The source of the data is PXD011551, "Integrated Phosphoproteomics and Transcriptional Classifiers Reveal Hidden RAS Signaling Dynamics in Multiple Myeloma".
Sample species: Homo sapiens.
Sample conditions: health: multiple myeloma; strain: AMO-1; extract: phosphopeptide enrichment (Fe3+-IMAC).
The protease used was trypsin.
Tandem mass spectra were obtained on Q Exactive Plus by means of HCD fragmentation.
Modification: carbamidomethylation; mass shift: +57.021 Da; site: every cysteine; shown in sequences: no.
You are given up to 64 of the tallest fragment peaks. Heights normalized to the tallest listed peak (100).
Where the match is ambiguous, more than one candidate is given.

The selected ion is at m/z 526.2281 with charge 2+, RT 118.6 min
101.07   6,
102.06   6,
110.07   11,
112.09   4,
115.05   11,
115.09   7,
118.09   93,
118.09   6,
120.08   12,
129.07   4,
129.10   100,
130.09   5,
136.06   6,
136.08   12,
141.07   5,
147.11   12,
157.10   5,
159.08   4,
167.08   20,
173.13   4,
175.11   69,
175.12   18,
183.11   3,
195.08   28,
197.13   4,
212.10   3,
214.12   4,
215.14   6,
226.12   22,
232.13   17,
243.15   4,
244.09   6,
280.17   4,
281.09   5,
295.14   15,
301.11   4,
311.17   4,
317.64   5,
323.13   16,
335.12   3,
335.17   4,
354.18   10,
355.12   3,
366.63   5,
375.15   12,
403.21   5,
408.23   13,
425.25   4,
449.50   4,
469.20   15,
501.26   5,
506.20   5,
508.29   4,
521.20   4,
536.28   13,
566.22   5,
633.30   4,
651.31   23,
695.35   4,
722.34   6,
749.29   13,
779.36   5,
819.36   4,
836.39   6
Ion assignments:
* 101.07 = imm. Q
* 118.09 = y1
* 157.10 = y2-H2O
* 175.11 = y2
* 183.11 = b2-H3PO4
* 214.12 = y3-H2O
* 232.13 = y3
* 244.09 = internal-DAG
* 280.17 = b3-H3PO4
* 281.09 = b2
* 301.11 = internal-DAGG
* 354.18 = internal-PQQ
* 408.23 = b4-H3PO4
* 469.20 = internal-PQQD
* 506.20 = b4
* 536.28 = b5-H3PO4
* 651.31 = b6-H3PO4
* 722.34 = b7-H3PO4
* 749.29 = b6
* 836.39 = b9-H3PO4
Call: LS[+79.9663]PQQDAGGV (confident)
PTMs: phosphorylation on S2; Chemical formula: C40H67N12O19P; Mass error: +3.2 ppm; Share of listed intensity explained: 43%; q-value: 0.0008; Precursor neutral mass: 1050.442 Da; Order taken from the database: L1-S2, P3-Q4, Q5-D6